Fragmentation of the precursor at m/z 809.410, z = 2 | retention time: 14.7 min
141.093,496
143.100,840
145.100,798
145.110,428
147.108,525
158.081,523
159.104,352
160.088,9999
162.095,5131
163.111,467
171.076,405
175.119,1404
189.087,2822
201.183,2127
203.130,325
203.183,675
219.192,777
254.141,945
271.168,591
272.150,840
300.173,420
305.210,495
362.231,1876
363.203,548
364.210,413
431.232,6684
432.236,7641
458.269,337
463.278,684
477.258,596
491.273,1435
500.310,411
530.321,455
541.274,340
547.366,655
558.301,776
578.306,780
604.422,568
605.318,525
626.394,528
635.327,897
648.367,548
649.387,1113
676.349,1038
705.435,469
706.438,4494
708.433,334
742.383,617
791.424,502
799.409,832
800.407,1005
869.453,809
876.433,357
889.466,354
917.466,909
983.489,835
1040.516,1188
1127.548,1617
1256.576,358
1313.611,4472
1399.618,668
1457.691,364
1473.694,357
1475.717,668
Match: (itraq8)-GESGPSGP(ox)AGPTGAR
Reliability: leaning, 70%
Could also be: other - doubtful, 30%
Peak assignments:
ion	m/z
y1	175.119
y6	558.301
y8	742.383
y9	799.409
y11	983.489
y12	1040.516
y13	1127.548
y14	1256.576
b1	362.231
b2	491.273
b3	578.306
b4	635.327
b7	876.433
y6-NH3	541.274
a2	463.278
parent-H2O 2+	800.407
cleaved tag	305.210

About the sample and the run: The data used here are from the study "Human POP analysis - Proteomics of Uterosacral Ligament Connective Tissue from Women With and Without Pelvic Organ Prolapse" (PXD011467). Sample source (organism): Homo sapiens. Conditions of this sample: material: uterosacral ligament connective tissue. Protein cleavage by trypsin. The instrument was Q Exactive.